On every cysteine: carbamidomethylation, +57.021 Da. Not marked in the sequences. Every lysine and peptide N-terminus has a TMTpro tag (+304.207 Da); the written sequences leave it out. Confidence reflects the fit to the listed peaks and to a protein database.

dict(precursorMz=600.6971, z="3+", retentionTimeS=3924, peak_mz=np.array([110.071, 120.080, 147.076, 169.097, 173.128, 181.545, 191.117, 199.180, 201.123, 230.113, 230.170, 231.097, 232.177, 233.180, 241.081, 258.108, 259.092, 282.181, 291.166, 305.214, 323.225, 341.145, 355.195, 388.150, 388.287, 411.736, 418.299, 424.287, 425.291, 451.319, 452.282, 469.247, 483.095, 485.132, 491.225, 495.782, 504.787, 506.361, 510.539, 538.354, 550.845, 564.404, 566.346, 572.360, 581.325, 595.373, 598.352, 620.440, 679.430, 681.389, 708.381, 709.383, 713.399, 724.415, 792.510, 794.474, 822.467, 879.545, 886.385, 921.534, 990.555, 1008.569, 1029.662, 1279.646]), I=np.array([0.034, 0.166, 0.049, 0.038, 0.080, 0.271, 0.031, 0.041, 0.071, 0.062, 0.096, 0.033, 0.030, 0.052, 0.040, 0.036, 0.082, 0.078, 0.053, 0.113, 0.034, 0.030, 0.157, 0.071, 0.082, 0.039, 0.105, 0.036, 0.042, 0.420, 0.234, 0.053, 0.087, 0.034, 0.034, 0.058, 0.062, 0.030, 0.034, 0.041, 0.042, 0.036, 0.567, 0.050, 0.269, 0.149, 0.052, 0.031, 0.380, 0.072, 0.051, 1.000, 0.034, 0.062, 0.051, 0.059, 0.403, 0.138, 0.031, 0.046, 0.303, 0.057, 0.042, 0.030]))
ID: FEQIVSILDK [0.99]
Modifications: only the fixed ones | Molecular formula: C71[13C]14H140N14[15N]4O23 | Theoretical neutral mass: 1799.0690 Da | Bonds covered: 9 of 9 | Taxon: Mus musculus | Measured neutral mass: 1799.069 Da
Matched peaks: 451.319 = y1+ | 566.346 = y2+ | 679.430 = y3+ | 792.510 = y4+ | 879.545 = y5+ | 452.282 = b1+ | 581.325 = b2+ | 709.383 = b3+ | 822.467 = b4+ | 921.534 = b5+ | 1008.569 = b6+ | 990.555 = b6-H2O+ | 424.287 = a1+ | 681.389 = a3+ | 794.474 = a4+ | 173.128 = internal-SI-CO | 201.123 = internal-SI | 230.113 = internal-EQ-CO | 258.108 = internal-EQ | 120.080 = F immonium | 305.214 = tag ion

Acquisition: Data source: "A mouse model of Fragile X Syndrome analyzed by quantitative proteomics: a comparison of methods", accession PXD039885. Sample source (organism): Mus musculus. Recorded for this sample: material: cerebellum; tmt mix: wild type and Fmr1 knockout. Digestion of the proteins employed trypsin. Setup: Orbitrap Eclipse, HCD.